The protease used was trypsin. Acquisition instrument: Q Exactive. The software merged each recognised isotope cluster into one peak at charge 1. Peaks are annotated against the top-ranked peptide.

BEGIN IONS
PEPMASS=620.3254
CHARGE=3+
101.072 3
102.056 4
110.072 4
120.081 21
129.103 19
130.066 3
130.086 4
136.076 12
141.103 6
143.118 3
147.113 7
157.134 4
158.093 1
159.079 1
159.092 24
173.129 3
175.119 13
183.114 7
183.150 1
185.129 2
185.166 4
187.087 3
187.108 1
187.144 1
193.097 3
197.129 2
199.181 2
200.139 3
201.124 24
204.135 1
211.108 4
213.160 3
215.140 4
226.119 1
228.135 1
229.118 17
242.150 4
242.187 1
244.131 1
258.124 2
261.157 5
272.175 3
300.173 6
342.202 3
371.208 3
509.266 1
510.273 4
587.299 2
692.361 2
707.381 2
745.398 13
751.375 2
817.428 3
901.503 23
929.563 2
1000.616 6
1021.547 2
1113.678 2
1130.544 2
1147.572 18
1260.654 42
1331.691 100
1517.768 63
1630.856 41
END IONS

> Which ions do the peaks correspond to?
Imm-Q	101.072
a1	102.056
Imm-F	120.081
AI-CO internal	157.134
y1-NH3	158.093
Imm-W	159.092
y1	175.119
AI internal	185.129
VL-CO internal	185.166
a2	201.124
b2-H2O	211.108
VL internal	213.160
b2	229.118
WA internal	258.124
LW-CO internal	272.175
LW internal	300.173
b3	342.202
LWA internal	371.208
b4-H2O	510.273
y6	745.398
y7	901.503
y9-NH3	1130.544
y9	1147.572
y10	1260.654
y11	1331.691
y12	1517.768
y13	1630.856

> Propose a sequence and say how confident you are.
1. EVLWAIMDRPPFTQR (0.99)

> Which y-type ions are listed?
y1, y6, y7, y9, y10, y11, y12 and y13.